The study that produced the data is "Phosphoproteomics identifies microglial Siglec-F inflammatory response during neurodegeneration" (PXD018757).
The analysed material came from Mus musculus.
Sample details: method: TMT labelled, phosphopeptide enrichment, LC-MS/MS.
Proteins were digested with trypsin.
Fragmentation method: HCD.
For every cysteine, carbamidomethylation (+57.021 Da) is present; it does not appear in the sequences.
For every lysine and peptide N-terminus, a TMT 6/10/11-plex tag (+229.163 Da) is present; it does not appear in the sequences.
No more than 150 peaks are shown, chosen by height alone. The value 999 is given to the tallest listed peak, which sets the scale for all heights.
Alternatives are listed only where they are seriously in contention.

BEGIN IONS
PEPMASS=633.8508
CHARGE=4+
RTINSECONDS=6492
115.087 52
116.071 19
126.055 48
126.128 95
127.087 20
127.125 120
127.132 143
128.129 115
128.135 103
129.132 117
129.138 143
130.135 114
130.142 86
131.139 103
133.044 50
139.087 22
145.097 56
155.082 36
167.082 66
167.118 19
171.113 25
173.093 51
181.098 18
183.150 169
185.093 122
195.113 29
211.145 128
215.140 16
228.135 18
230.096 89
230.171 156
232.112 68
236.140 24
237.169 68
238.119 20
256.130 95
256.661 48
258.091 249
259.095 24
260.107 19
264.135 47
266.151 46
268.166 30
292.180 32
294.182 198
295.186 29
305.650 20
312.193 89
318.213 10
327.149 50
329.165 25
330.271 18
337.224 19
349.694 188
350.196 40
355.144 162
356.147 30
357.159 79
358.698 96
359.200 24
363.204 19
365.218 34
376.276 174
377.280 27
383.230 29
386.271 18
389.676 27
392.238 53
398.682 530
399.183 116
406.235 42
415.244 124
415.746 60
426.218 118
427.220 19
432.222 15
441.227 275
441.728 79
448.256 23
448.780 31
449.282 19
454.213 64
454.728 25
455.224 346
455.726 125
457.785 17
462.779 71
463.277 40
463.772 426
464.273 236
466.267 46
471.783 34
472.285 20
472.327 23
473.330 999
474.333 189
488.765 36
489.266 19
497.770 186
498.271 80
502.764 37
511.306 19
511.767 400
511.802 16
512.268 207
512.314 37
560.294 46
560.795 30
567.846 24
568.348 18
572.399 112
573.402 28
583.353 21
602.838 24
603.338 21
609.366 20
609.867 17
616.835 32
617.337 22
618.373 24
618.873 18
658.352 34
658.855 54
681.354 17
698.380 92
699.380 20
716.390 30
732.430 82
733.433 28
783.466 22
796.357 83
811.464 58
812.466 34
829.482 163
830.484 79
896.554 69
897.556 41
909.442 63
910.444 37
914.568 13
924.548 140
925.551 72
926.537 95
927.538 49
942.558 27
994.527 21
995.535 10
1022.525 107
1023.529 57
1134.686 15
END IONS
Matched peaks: y2 at 473.33 | b5^2 at 398.68 | y6^2 at 463.77 | b7^2 at 511.77 | b6^2 at 455.22 | PC internal at 258.09 | y6^2 isotope at 464.27 | b7^2 isotope at 512.27 | PLT-H2O internal at 294.18 | y2 isotope at 474.33 | b5-H3PO4^2 at 349.69 | y1 at 376.28 | IP-CO internal at 183.15 | y5 at 829.48 | PPC internal at 355.14 | whole tag at 230.17 | reporter ion at 127.13 | reporter ion at 129.14 | b7-H3PO4 at 924.55 | IP internal at 211.15 | b6^2 isotope at 455.73 | y5^2 at 415.24 | reporter ion at 127.13 | reporter ion at 129.13 | b5^2 isotope at 399.18 | reporter ion at 128.13 | reporter ion at 130.14 | y3 at 572.40 | b7 at 1022.53 | reporter ion at 131.14 | reporter ion at 128.14 | reporter ion at 126.13 | y6 at 926.54 | b5-H3PO4 at 698.38 | PLT internal at 312.19 | PC-CO internal at 230.10 | reporter ion at 130.14 | b5 at 796.36 | y4 at 732.43 | PCV internal at 357.16 | y5 isotope at 830.48 | b7-H3PO4 isotope at 925.55 | b7-H3PO4^2 at 462.78 | y2^2 at 237.17 | CV-CO internal at 232.11 | PPCV internal at 454.21 | b6 at 909.44 | y5^2 isotope at 415.75 | b6-H3PO4 at 811.46 | b7 isotope at 1023.53 | TA-CO internal at 145.10 | b10-H2O^2 isotope at 658.86 | TA internal at 173.09 | imm. C(cam) at 133.04 | y6 isotope at 927.54 | b3-H3PO4^2 at 256.66 | b8^2 at 560.29 | b6-H3PO4^2 at 406.24 | b5-H3PO4^2 isotope at 350.20 | b7-H3PO4^2 isotope at 463.28 | b7-H2O^2 at 502.76 | b3-H3PO4 at 512.31 | b6 isotope at 910.44 | TA-H2O internal at 155.08 | b10-H2O^2 at 658.35 | b6-H3PO4 isotope at 812.47 | b4-H3PO4^2 at 292.18 | b9^2 at 616.84 | PPC internal isotope at 356.15 | b8^2 isotope at 560.80 | PP internal at 195.11 | PLT-H2O internal isotope at 295.19 | PLTA internal at 383.23 | y4 isotope at 733.43 | y3 isotope at 573.40 | b5-H2O^2 at 389.68 | y1 isotope at 377.28 | b9-H3PO4^2 at 567.85 | b10-H3PO4^2 at 618.37 | PC internal isotope at 259.10 | b9^2 isotope at 617.34 | b4-H3PO4 at 583.35 | a7 at 994.53 | b3^2 at 305.65 | b5-H3PO4 isotope at 699.38 | CV internal at 260.11 | PP-CO internal at 167.12 | b8-H3PO4^2 at 511.31 | b1 at 386.27 | b9-H3PO4^2 isotope at 568.35 | b10-H3PO4^2 isotope at 618.87 | LT internal at 215.14 | b9-H3PO4 at 1134.69 | a7 isotope at 995.54
Proposed sequence: RGS[Phospho]ADIIPLTATTPPCVPK
Chance of being right: 0.99
Formula: C103[13C]8H189N26[15N]2O34PS | Monoisotopic mass: 2531.3588 Da | Mass error: +6.0 ppm | Bond coverage: 13 of 18 | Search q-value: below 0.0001 | Protein's organism: Mus musculus | Observed mass: 2531.374 Da